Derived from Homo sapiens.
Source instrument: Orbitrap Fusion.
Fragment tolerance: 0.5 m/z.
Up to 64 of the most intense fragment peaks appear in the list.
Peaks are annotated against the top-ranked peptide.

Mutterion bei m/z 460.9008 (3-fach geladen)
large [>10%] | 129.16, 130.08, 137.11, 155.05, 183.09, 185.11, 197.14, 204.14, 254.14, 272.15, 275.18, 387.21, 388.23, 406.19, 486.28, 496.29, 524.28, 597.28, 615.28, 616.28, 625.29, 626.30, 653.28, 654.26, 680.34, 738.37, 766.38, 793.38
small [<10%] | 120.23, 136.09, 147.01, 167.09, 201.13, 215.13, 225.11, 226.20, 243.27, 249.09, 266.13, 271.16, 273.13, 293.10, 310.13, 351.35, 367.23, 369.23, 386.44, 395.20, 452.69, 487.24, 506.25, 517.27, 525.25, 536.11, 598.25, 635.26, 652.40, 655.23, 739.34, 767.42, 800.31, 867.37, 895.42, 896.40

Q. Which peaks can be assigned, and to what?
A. 185.11 y1 +R(+10.01), 272.15 y2 +S, 387.21 y3 +D, 486.28 y4 +V, 615.28 y5 +E, 266.13 b2 +VR(+10.01), 395.20 b3 +E, 524.28 b4 +E, 653.28 b5 +E, 766.38 b6 +I, 895.42 b7 +E, 167.09 y1-H2O, 254.14 y2-H2O, 369.23 y3-H2O, 597.28 y5-H2O, 249.09 b2-NH3, 506.25 b4-H2O, 635.26 b5-H2O, 367.23 a3, 496.29 a4, 487.24 y4+i, 525.25 b4+i, 616.28 y5+i, 654.26 b5+i, 767.42 b6+i, 896.40 b7+i

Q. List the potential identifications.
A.
1. VR(+10.01)EEEIEVDSR(+10.01) (confidence 99%)

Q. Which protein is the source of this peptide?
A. Nucleolar and coiled-body phosphoprotein 1 (NOLC1, Q14978), residues 628 to 638.